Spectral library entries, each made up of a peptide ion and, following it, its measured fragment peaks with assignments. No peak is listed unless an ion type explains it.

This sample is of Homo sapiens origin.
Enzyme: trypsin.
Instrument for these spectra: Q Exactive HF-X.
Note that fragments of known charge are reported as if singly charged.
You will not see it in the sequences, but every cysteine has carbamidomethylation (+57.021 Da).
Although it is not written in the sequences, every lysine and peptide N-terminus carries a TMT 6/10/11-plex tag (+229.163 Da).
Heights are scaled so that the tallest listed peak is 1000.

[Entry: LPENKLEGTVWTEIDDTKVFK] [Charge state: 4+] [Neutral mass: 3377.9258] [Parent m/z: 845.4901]
n  Mass  RelativeIntensity  label
1  3378.938  1000  precursor
2  3036.690  304  y(20)
3  2810.598  30  y(18)
4  2299.228  57  b(16)
5  2184.198  38  b(15)
6  2097.165  35  y(14)
7  1956.086  30  b(13)
8  1840.028  64  y(11)
9  1725.990  43  b(11)
10  1653.948  43  y(10)
11  1539.918  79  b(10)
12  1440.849  60  b(9)
13  1423.862  45  y(8)
14  1412.852  26  a(9)
15  1310.774  27  y(7)
16  1282.778  66  b(7)
17  1195.746  155  y(6)
18  1153.737  28  b(6)
19  1080.719  243  y(5)
20  622.414  30  y(3)
21  569.347  30  b(3)
22  523.345  58  y(2)
23  376.276  156  y(1)
24  343.254  152  b(1)
25  315.259  90  a(1)
26  230.170  385  intact tag
27  120.081  97  Imm-F
28  102.055  29  Imm-E
Probability correct: 99%

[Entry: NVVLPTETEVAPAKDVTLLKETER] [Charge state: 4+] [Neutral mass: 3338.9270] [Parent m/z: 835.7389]
n  Mass  RelativeIntensity  label
1  3339.931  804  precursor
2  2798.587  57  y(21)
3  2685.504  312  y(20)
4  2667.489  44  y(20)-H2O
5  2588.450  59  y(19)
6  2487.405  87  y(18)
7  2358.363  218  y(17)
8  2257.316  131  y(16)
9  2239.301  34  y(16)-H2O
10  2128.273  276  y(15)
11  2029.205  535  y(14)
12  2023.144  40  b(15)
13  2011.185  46  y(14)-H2O
14  1958.168  1000  y(13)
15  1941.143  69  y(13)-NH3
16  1861.115  44  y(12)
17  1790.082  32  y(11)
18  1432.818  39  y(10)
19  1317.793  238  y(9)
20  1218.724  43  y(8)
21  1212.668  80  b(9)
22  1194.655  60  b(9)-H2O
23  1083.625  59  b(8)
24  1065.613  67  b(8)-H2O
25  982.577  103  b(7)
26  964.566  78  b(7)-H2O
27  891.515  34  y(5)
28  853.534  88  b(6)
29  655.434  940  b(4)
30  641.382  43  int. PAKD
31  558.240  55  int. PTETE
32  542.350  557  b(3)
33  443.281  280  b(2)
34  429.198  48  int. PTET
35  415.286  70  a(2)
36  405.209  63  y(3)
37  344.213  134  b(1)
38  328.150  82  int. PTE
39  310.140  105  int. PTE-H2O
40  231.097  66  int. TE
41  230.170  171  intact tag
42  213.087  37  int. TE-H2O
43  199.108  71  int. PT
44  181.097  74  int. PT-H2O
45  175.119  169  y(1)
46  171.113  49  int. VA
47  102.055  67  Imm-E
Probability correct: 99%